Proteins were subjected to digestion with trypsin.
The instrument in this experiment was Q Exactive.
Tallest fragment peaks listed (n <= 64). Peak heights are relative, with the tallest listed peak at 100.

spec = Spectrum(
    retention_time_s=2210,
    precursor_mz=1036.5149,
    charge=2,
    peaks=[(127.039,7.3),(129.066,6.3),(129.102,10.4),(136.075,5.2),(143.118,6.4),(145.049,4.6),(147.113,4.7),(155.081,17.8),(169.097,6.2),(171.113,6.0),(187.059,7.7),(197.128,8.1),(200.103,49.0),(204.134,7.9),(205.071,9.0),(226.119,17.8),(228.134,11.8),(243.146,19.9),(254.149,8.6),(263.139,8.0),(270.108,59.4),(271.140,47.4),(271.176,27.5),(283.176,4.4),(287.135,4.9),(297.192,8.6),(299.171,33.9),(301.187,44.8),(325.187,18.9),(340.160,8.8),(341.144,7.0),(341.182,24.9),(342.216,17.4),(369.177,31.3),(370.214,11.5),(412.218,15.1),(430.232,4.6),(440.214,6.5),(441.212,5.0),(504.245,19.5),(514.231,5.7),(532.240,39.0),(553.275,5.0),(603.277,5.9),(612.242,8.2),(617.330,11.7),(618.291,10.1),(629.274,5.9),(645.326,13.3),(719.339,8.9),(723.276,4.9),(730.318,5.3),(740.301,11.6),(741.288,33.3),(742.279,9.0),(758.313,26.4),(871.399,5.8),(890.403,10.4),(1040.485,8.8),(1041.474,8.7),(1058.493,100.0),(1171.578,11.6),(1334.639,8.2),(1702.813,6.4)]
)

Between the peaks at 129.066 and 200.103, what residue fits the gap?
The step is 71.037; alanine (A) has residue mass 71.037 and matches it.

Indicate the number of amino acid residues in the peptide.
Its length is 22 residues.

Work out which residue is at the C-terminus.
Residue: lysine (K).

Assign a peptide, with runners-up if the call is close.
AGAVAPGDVYIPAGNTGMEPGK (90%)

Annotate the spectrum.
129.066	b2
129.102	y1-H2O
136.075	imm Y
147.113	y1
200.103	b3
204.134	y2
226.119	int(APG)
228.134	int(GAV)
270.108	int(PGD)
271.176	a4
283.176	y3-H2O
299.171	b4
301.187	y3
325.187	int(VAPG)
340.160	int(PAGN)
341.144	int(APGD)
369.177	int(PGDV)
412.218	y4-H2O
430.232	y4
441.212	int(PAGNT)
532.240	int(PGDVY)
618.291	y6
645.326	int(PGDVYI)
719.339	y7
890.403	y9
1040.485	y11-H2O
1041.474	y11-NH3
1058.493	y11
1171.578	y12
1334.639	y13
1702.813	y17